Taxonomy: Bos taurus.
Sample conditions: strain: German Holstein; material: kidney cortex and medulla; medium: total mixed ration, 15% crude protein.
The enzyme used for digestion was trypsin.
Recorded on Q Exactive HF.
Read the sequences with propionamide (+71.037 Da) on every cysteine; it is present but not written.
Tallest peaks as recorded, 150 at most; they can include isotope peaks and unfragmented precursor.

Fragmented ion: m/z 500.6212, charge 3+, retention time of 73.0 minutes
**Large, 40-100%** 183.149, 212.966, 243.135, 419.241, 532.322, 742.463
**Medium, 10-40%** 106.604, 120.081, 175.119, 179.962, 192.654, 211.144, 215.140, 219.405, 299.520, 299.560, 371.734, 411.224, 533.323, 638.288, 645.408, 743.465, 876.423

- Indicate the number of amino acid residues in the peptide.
  13 residues in total.

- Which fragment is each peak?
    175.119 y1 +R
  419.241 y3 +PF
  532.322 y4 +I
  645.408 y5 +I
  742.463 y6 +P
  371.734 y6++
  243.135 b2 +IE
  215.140 a2
  183.149 internal-PI-CO
  211.144 internal-PI
  120.081 Imm-F
  533.323 y4 13C
  743.465 y6 13C

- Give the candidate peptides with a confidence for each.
  IEISVSEPIIPFR
Estimated probability: 99%
Alternative assignments: nothing close

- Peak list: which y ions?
  y1, y3, y4, y5 and y6.

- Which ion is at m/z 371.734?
  The peak at m/z 371.734 is assigned to y6++, which represents the last 6 residues (PIIPFR), charge 2+.

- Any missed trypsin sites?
  Missed cleavages: none.